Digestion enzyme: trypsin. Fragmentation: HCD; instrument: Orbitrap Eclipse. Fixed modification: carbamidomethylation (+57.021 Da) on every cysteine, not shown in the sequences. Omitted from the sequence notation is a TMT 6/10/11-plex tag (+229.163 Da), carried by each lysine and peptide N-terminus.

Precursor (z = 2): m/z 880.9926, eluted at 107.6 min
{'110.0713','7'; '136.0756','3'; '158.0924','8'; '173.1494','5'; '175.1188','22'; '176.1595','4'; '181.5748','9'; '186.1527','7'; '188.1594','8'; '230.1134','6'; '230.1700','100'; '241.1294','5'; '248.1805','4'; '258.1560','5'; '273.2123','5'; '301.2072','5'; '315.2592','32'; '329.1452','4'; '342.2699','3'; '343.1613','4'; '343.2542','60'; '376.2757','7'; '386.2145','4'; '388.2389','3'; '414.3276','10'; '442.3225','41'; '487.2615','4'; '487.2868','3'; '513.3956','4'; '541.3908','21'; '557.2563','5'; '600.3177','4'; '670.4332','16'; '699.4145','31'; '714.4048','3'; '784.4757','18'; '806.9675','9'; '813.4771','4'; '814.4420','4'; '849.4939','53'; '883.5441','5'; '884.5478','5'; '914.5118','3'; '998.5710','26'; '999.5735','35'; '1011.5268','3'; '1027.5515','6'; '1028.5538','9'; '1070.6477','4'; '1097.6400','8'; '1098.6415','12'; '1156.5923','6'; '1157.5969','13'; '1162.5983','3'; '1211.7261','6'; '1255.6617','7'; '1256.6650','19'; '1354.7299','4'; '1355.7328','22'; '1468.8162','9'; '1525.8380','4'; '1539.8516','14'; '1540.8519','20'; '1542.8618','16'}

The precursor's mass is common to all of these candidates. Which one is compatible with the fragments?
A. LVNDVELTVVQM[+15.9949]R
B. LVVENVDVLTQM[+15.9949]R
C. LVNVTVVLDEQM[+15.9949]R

Answer: B (LVVENVDVLTQM[+15.9949]R). Matches (b and y ions) = 3 for A, 9 for B and 3 for C.

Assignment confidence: 99%
Peaks accounted for:
158.0924 → y1-17
175.1188 → y1
230.1700 → whole tag
258.1560 → y2-64
315.2592 → a1
329.1452 → int(NVD)
343.1613 → int(VEN)
343.2542 → b1
386.2145 → y3-64
414.3276 → a2
442.3225 → b2
487.2615 → y4-64
513.3956 → a3
541.3908 → b3
670.4332 → b4
699.4145 → y6-64
784.4757 → b5
814.4420 → y7-64
883.5441 → b6
884.5478 → b6+i
998.5710 → b7
1027.5515 → y9-64
1097.6400 → b8
1156.5923 → y10-64
1255.6617 → y11-64
1354.7299 → y12-64